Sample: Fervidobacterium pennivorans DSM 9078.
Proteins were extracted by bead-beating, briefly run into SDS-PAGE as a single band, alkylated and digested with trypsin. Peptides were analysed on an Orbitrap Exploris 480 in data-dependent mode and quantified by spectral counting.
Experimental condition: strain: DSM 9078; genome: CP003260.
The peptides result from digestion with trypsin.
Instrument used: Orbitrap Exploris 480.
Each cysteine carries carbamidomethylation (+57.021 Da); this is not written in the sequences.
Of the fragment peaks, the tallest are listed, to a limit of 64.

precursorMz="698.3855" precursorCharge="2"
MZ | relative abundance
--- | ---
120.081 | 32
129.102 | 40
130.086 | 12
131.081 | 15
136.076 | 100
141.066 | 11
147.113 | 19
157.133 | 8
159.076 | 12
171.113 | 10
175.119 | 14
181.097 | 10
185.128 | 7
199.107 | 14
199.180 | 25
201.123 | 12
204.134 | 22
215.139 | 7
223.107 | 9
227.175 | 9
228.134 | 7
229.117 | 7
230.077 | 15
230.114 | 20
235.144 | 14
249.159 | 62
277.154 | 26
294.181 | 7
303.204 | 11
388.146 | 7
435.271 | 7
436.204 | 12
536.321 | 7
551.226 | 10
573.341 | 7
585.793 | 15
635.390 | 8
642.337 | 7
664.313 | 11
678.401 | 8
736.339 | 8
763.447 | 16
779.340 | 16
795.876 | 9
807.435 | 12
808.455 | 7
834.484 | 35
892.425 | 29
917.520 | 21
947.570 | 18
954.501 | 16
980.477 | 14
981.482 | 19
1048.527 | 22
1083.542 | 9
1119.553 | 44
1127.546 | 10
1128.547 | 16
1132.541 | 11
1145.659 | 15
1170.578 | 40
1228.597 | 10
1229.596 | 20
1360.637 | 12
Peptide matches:
#1 YSPTIAQVVVRY | very likely, 95%
Modified residues: none; Intensity explained: 20%; Bond coverage: 6 of 11; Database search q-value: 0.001; Protein match: Zn-dependent protease-like protein (Ferpe_1909, H9UEL5); Position in protein: 138-149; Measured neutral mass: 1394.756 Da; Peptide ends: one end was not made by the enzyme; Stretches of unproven order: Y1-S2, P3-T4, V9-Y12
Assigned peaks: Imm-Y (136.076), a2 (223.107), y4 (536.321), y10 2+ (573.341), y5 (635.390), y6 (763.447), y7 (834.484), y8 (947.570), y10 (1145.659)